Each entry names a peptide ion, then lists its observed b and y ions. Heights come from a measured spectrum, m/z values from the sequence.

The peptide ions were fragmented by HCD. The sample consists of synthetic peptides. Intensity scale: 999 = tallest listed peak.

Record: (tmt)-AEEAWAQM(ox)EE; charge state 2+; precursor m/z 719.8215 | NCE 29
- 148.060|30 "y1"
- 301.207|30 "b1"
- 424.138|480 "y3"
- 430.250|50 "b2"
- 552.197|110 "y4"
- 559.292|160 "b3"
- 623.234|50 "y5"
- 630.330|669 "b4"
- 809.313|40 "y6"
- 816.409|999 "b5"
- 887.446|919 "b6"
- 1015.505|849 "b7"
- 1162.540|170 "b8"

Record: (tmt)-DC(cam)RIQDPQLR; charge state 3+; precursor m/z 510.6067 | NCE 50
- 175.119|649 "y1"
- 257.161|10 "y4++"
- 288.203|120 "y2"
- 331.168|230 "b3++"
- 345.197|490 "b1"
- 387.710|50 "b4++"
- 416.262|60 "y3"
- 451.739|120 "b5++"
- 505.228|170 "b2"
- 509.253|310 "b6++"
- 513.314|999 "y4"
- 557.779|10 "b7++"
- 628.341|10 "y5"
- 661.329|10 "b3"
- 756.400|20 "y6"
- 774.413|20 "b4"
- 869.484|20 "y7"
- 1017.498|10 "b6"

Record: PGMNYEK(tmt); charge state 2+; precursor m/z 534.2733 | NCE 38
- 155.081|879 "b2"
- 286.122|200 "b3"
- 376.276|819 "y1"
- 400.165|200 "b4"
- 505.318|999 "y2"
- 563.228|60 "b5"
- 668.382|679 "y3"
- 692.271|20 "b6"
- 782.425|569 "y4"
- 913.465|170 "y5"
- 970.487|410 "y6"

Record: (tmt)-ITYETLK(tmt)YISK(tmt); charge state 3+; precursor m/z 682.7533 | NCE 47
- 343.254|999 "b1"
- 376.276|569 "y1"
- 444.302|569 "b2"
- 463.308|759 "y2"
- 548.860|50 "y5++"
- 576.392|330 "y3"
- 605.402|30 "y6++"
- 607.365|210 "b3"
- 654.402|130 "b7++"
- 655.926|40 "y7++"
- 720.447|10 "y8++"
- 735.934|40 "b8++"
- 736.408|430 "b4"
- 739.455|320 "y4"
- 792.476|20 "b9++"
- 801.979|20 "y9++"
- 837.456|300 "b5"
- 852.503|30 "y10++"
- 950.540|130 "b6"
- 1096.713|30 "y5"

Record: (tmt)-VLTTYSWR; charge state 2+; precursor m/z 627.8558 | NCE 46
- 175.119|999 "y1"
- 329.239|929 "b1"
- 361.198|210 "y2"
- 442.323|609 "b2"
- 448.230|140 "y3"
- 543.370|639 "b3"
- 611.294|120 "y4"
- 644.418|619 "b4"
- 712.341|130 "y5"
- 807.481|180 "b5"
- 813.389|140 "y6"
- 894.513|60 "b6"
- 926.473|200 "y7"

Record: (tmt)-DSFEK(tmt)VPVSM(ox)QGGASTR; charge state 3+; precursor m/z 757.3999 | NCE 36
- 175.119|182 "y1"
- 345.197|182 "b1"
- 432.229|45 "b2"
- 533.303|590 "b5++"
- 548.279|91 "y6"
- 582.837|999 "b6++"
- 631.363|91 "b7++"
- 676.337|91 "y7"
- 680.897|318 "b8++"
- 708.340|182 "b4"
- 724.414|136 "b9++"
- 910.405|91 "y9"
- 1065.598|45 "b5"
- 1106.526|227 "y11"
- 1164.667|91 "b6"

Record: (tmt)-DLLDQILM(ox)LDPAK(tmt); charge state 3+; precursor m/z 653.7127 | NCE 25
- 272.686|330 "y3++"
- 330.200|30 "y4++"
- 376.276|90 "y1"
- 447.313|50 "y2"
- 458.281|10 "b2"
- 460.260|40 "y6++"
- 516.802|40 "y7++"
- 544.366|999 "y3"
- 571.365|50 "b3"
- 659.393|310 "y4"
- 686.392|60 "b4"
- 772.477|160 "y5"
- 814.451|310 "b5"
- 919.512|100 "y6"
- 927.535|410 "b6"
- 1032.596|30 "y7"
- 1040.619|230 "b7"
- 1187.654|60 "b8"
- 1300.738|10 "b9"
- 1415.765|80 "b10"

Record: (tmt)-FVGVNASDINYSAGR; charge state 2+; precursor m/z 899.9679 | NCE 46
- 175.119|400 "y1"
- 232.140|110 "y2"
- 303.178|130 "y3"
- 377.239|999 "b1"
- 390.210|140 "y4"
- 476.307|360 "b2"
- 533.328|679 "b3"
- 553.273|110 "y5"
- 632.397|290 "b4"
- 667.316|80 "y6"
- 746.440|260 "b5"
- 780.400|350 "y7"
- 817.477|60 "b6"
- 895.427|30 "y8"
- 904.509|30 "b7"
- 982.459|20 "y9"
- 1019.536|210 "b8"
- 1053.496|20 "y10"
- 1167.539|10 "y11"
- 1323.629|20 "y13"

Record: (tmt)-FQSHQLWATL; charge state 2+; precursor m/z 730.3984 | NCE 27
- 233.150|70 "y2"
- 304.187|20 "y3"
- 429.227|410 "b5++"
- 485.769|759 "b6++"
- 490.266|60 "y4"
- 505.297|10 "b2"
- 578.809|529 "b7++"
- 592.329|20 "b3"
- 603.350|20 "y5"
- 614.327|999 "b8++"
- 664.851|280 "b9++"
- 729.388|110 "b4"
- 857.447|120 "b5"
- 970.531|160 "b6"
- 1156.610|20 "b7"
- 1227.647|10 "b8"

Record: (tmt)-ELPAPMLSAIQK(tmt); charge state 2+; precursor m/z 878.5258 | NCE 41
- 359.213|999 "b1"
- 376.276|210 "y1"
- 472.297|420 "b2"
- 504.334|240 "y2"
- 569.350|120 "b3"
- 617.418|120 "y3"
- 640.387|210 "b4"
- 688.456|90 "y4"
- 737.440|10 "b5"
- 775.488|140 "y5"
- 868.480|60 "b6"
- 888.572|60 "y6"
- 981.564|30 "b7"
- 1019.612|20 "y7"
- 1068.596|30 "b8"
- 1116.665|120 "y8"
- 1139.633|20 "b9"
- 1187.702|20 "y9"
- 1284.755|70 "y10"
- 1397.839|10 "y11"

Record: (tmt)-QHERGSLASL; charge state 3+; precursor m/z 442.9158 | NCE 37
- 110.071|100 "imm(H)"
- 132.102|709 "y1"
- 219.134|470 "y2"
- 248.147|30 "b2++"
- 312.669|20 "b3++"
- 358.229|110 "b1"
- 390.719|120 "b4++"
- 419.230|70 "b5++"
- 462.746|759 "b6++"
- 490.287|60 "y5"
- 495.288|70 "b2"
- 519.288|999 "b7++"
- 554.807|639 "b8++"
- 598.323|140 "b9++"
- 624.330|70 "b3"
- 924.485|80 "b6"
- 1037.569|30 "b7"

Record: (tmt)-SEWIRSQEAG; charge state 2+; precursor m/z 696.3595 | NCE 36
- 147.076|150 "y2"
- 317.202|250 "b1"
- 404.178|50 "y4"
- 446.245|699 "b2"
- 451.258|350 "b5++"
- 494.774|250 "b6++"
- 558.804|200 "b7++"
- 623.325|649 "b8++"
- 632.324|999 "b3"
- 647.311|100 "y6"
- 658.843|200 "b9++"
- 745.408|599 "b4"
- 760.395|150 "y7"
- 946.474|400 "y8"
- 1075.517|150 "y9"

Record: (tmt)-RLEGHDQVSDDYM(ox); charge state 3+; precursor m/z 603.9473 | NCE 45
- 166.053|470 "y1"
- 193.639|10 "b1++"
- 314.703|50 "b3++"
- 329.117|50 "y2"
- 343.213|40 "b4++"
- 386.271|50 "b1"
- 411.743|150 "b5++"
- 469.256|999 "b6++"
- 499.355|10 "b2"
- 533.286|320 "b7++"
- 582.820|20 "b8++"
- 628.398|60 "b3"
- 683.849|40 "b10++"
- 685.419|60 "b4"
- 741.363|30 "b11++"
- 822.478|30 "b5"
- 937.505|90 "b6"
- 1065.564|10 "b7"

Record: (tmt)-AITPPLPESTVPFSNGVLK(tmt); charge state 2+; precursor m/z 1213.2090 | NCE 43
- 301.207|999 "b1"
- 376.276|350 "y1"
- 414.291|729 "b2"
- 489.360|260 "y2"
- 515.339|549 "b3"
- 588.428|40 "y3"
- 612.392|20 "b4"
- 645.450|120 "y4"
- 759.493|50 "y5"
- 822.529|80 "b6"
- 846.525|80 "y6"
- 956.043|10 "y16++"
- 993.593|20 "y7"
- 1090.646|260 "y8"
- 1189.714|10 "y9"
- 1603.889|10 "y13"